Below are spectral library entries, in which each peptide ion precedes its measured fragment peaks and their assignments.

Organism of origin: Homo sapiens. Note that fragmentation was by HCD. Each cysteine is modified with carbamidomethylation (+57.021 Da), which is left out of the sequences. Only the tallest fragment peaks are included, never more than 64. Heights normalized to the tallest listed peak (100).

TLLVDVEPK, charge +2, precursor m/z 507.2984
115.09 2
143.12 2
147.11 2 y1
185.17 4 int. LV-CO
187.14 81 a2
201.12 21 int. VE-CO
213.16 3 int. LV
215.14 53 b2
229.12 6 int. VE
244.17 15 y2
251.12 4
279.12 2
294.15 2
328.22 13 b3
355.20 3 y3-H2O
373.21 2 y3
393.69 2
400.23 7 y7 2+
407.23 2
427.29 2 b4
443.21 2 int. VDVE
472.28 8 y4
498.29 2 p-H2O 2+
498.74 6
556.30 4
570.30 3
587.30 24 y5
685.32 5
686.37 44 y6
722.38 4
738.35 6
786.37 14
799.46 100 y7
885.42 2
912.54 2 y8
Conf.: 99%

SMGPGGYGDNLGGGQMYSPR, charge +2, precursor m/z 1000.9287
133.05 4
136.08 5 imm Y
166.54 4
175.12 4 y1
192.77 4
206.32 4
229.13 4
249.16 5
250.73 5
272.17 14 y2
359.20 37 y3
364.35 6
381.21 6
404.19 10
415.21 6
448.22 21
509.98 9
522.26 14 y4
589.70 8
612.21 8
653.29 13 y5
692.38 11
709.29 11
724.37 100
751.37 25
863.38 54 y17 2+
870.33 31
883.37 11 y18-NH3 2+
891.89 60 y18 2+
895.40 31 y8
952.43 91 y9
1065.50 22 y10
1179.54 31 y11
1351.61 57 y13
1514.64 13 y14
1571.68 13 y15
Conf.: 99%

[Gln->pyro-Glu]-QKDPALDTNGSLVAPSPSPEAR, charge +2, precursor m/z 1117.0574
129.10 3
169.10 9 int. PA
175.12 9 y1
213.09 4 int. DP
240.13 5 b2
246.15 14 y2
282.18 4 int. PAL
284.12 10 int. DPA
337.15 6 b3-H2O
353.22 3
355.16 14 b3
375.20 3 y3
381.18 3
397.21 19 int. DPAL
426.20 3
452.21 4 b4
455.22 4 y4-NH3
468.24 8
472.25 16 y4
495.25 8 a5
505.24 3 b5-H2O
512.23 4
523.25 25 b5
559.28 3 y5
570.25 3
591.31 3
608.34 7 a6
612.29 4 b12 2+
636.33 21 b6
639.31 3 y6-NH3
656.33 21 y6
669.32 4
733.35 3 b7-H2O
743.37 8 y7
751.36 14 b7
822.40 3 y8-H2O
823.39 5 y8-NH3
834.39 4 b8-H2O
840.42 100 y8
851.42 5
852.41 6 b8
869.43 3
894.43 3 y9-NH3
911.45 81 y9
939.98 3 y19 2+
966.45 6 b9
968.50 4
1010.52 28 y10
1084.52 18
1108.54 3 p-NH3 2+
1123.61 10 y11
1210.64 8 y12
1223.59 3 b12
1267.66 22 y13
1305.64 3 b13-NH3
1322.65 6 b13
1364.68 4 y14-NH3
1381.70 21 y14
1393.69 3 b14
1482.75 30 y15
1579.75 4 y16-H2O
1597.77 44 y16
1710.85 15 y17
1879.95 3
Conf.: 99%